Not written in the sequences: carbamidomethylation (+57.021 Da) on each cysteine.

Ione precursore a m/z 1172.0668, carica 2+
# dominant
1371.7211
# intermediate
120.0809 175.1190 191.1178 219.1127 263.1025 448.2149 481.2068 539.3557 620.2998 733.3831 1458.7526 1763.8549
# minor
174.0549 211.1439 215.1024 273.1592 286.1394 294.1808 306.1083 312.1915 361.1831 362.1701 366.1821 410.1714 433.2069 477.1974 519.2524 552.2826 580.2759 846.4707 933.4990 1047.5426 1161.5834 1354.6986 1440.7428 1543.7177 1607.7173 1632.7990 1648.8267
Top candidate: AFFDVDW(kyn)SPLNNSIITASADR
ID confidence: fairly high
Competing matches: none found
Modified residues: oxidation to kynurenine on W7; Chemical formula: C104H155N27O35; Precursor mass error: +0.5 ppm; Share of listed intensity explained: 89%; Observed mass: 2342.119 Da; Residues whose order the peaks leave open: A1-F2, P9-L10, A19-D20
Ion assignments:
  1371.7211 y13
  120.0809 immonium F
  1458.7526 y14
  219.1127 b2
  620.2998 y6
  175.1190 y1
  191.1178 a2
  481.2068 b4
  733.3831 y7
  448.2149 y4
  1763.8549 y16
  263.1025 int(FD)
  1161.5834 y11
  410.1714 int(FFD)
  1648.8267 y15
  519.2524 y5
  1047.5426 y10
  1354.6986 y13-NH3
  933.4990 y9
  477.1974 int(FDVD)
  215.1024 int(DV)
  1440.7428 y14-H2O
  362.1701 int(FDV)
  306.1083 int(DW(kyn))
  846.4707 y8
  361.1831 y3
  366.1821 b3
  552.2826 a5
  580.2759 b5
  211.1439 int(PL)

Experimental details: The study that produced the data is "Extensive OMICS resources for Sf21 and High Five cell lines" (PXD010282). Species listed for the study: Spodoptera frugiperda and Trichoplusia ni. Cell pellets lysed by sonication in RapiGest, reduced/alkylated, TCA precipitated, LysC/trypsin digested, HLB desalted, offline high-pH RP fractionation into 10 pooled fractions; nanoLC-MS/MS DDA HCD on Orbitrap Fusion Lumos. The sample: strain: Sf21; material: cells; extract: tryptic peptides, high pH reversed-phase prefractionated; method: MaxQuant Andromeda peak list, HCD FTMS. Protein cleavage by trypsin. Charge deconvolution was applied to those fragments whose charge was readable.